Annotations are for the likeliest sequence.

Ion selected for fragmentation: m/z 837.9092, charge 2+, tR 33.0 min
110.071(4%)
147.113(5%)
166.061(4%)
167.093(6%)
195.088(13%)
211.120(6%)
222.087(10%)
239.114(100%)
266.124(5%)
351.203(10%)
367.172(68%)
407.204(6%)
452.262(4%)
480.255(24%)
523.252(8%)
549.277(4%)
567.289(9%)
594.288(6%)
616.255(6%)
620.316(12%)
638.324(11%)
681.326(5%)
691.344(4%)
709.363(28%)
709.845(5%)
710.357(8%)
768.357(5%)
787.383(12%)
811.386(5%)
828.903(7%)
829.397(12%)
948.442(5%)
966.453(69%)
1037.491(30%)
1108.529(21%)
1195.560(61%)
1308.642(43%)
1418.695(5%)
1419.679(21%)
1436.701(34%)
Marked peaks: 147.113 -> y(1) +K | 351.203 -> y(3) +GF | 523.252 -> y(5) +GD | 594.288 -> y(6) +A | 681.326 -> y(7) +S | 768.357 -> y(8) +S | 966.453 -> y(10) +PT | 1037.491 -> y(11) +A | 1108.529 -> y(12) +A | 1195.560 -> y(13) +S | 1308.642 -> y(14) +I | 1436.701 -> y(15) +Q | 787.383 -> y(16)^2+ +H | 239.114 -> b(2) +TH | 367.172 -> b(3) +Q | 480.255 -> b(4) +I | 567.289 -> b(5) +S | 638.324 -> b(6) +A | 709.363 -> b(7) +A | 948.442 -> y(10)-18 | 1418.695 -> y(15)-18 | 1419.679 -> y(15)-17 | 709.845 -> y(15)-18^2+ | 549.277 -> b(5)-18 | 620.316 -> b(6)-18 | 211.120 -> a(2) | 452.262 -> a(4) | 828.903 -> precursor-18^2+ | 829.397 -> precursor-17^2+ | 266.124 -> int HQ | 110.071 -> immonium H
Assignment: THQISAAPTSSAGDGFK
Probability correct: 0.99
Modified residues: none
Matched intensity: 91%
Bond coverage: 13 of 16
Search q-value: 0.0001
Measured neutral mass: 1673.804 Da
Residues the ladder does not order: P8-T9, G13-D14, G15-F16

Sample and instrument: Organism: Rattus norvegicus. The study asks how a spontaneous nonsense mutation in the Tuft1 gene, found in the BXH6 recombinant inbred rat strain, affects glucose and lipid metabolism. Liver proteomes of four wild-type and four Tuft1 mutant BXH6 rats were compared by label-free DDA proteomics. Experimental condition: strain: BXH6 recombinant inbred; material: liver; genotype: Tuft1 nonsense mutant. The proteins underwent trypsin digestion. Acquisition details: instrument Orbitrap Exploris 480, fragmentation HCD.